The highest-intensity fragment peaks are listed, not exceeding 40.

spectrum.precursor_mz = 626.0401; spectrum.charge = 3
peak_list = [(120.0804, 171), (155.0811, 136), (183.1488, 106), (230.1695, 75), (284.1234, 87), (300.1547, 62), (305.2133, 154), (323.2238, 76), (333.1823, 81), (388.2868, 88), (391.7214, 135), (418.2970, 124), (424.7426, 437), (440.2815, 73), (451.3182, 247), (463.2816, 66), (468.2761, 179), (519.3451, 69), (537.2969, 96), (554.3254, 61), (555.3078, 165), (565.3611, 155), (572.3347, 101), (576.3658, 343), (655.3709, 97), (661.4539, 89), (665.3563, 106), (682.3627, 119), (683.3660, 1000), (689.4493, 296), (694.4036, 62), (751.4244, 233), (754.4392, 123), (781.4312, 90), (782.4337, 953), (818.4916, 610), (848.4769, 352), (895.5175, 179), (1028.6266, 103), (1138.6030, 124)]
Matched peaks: 451.3182 y1, 565.3611 y2, 694.4036 y3, 751.4244 y4, 848.4769 y5, 424.7426 y5 2+, 418.2970 b1, 519.3451 b2, 576.3658 b3, 689.4493 b4, 818.4916 b5, 1028.6266 b7, 661.4539 a4, 284.1234 PGE internal, 300.1547 GIE internal, 305.2133 intact tag
Potential peptides:
  (+304.21)-ITGIEPLPGENK(+304.21) 0.99
Chemical formula: C72[13C]14H144N16[15N]4O25
Calculated mass: 1875.0963 Da
Precursor mass error: +1.2 ppm
Bonds covered: 10 of 11
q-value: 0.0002
Measured neutral mass: 1875.098 Da

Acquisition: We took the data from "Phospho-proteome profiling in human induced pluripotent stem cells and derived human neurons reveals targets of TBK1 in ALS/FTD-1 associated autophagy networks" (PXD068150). The biological material was derived from Homo sapiens. The sample: method: TMTpro 18-plex, Orbitrap HCD MS2. Peptides were produced with trypsin as the protease. Ions fragmented via HCD.